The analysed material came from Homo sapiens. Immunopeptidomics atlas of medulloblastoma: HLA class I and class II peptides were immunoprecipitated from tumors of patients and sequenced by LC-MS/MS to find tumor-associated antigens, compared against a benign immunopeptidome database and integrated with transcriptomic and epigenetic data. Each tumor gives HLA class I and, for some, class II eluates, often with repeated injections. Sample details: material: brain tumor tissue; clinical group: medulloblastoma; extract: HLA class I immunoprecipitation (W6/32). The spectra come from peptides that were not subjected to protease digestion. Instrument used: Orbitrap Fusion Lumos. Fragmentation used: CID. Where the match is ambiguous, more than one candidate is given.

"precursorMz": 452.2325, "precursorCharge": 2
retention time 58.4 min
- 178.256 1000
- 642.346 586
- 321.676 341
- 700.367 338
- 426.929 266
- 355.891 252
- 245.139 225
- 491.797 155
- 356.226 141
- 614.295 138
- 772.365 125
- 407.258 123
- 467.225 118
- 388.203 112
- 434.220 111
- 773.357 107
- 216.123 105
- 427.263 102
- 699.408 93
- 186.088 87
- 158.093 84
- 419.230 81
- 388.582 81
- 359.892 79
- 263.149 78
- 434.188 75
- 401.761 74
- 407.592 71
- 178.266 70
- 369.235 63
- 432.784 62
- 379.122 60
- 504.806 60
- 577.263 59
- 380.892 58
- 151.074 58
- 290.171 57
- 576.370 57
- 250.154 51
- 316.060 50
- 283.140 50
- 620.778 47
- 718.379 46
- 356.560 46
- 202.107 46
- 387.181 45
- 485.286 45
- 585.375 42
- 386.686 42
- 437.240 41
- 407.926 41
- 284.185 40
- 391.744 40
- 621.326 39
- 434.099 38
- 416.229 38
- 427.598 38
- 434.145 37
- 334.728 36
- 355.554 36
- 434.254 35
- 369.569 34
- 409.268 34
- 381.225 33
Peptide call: NAPPSFGTL
Posterior probability: 0.99
Close rivals: -
Mods: none
Molecular formula: C41H62N10O13
Theoretical neutral mass: 902.4498 Da
Mass error: +0.7 ppm
Intensity explained: 18%
Taxon: Homo sapiens
Neutral mass: 902.450 Da
Assignments: 158.093 (a2) | 186.088 (b2) | 283.140 (b3) | 290.171 (y3) | 419.230 (y4-H2O) | 437.240 (y4) | 467.225 (b5) | 614.295 (b6) | 621.326 (y6) | 700.367 (y7-H2O) | 718.379 (y7) | 772.365 (b8)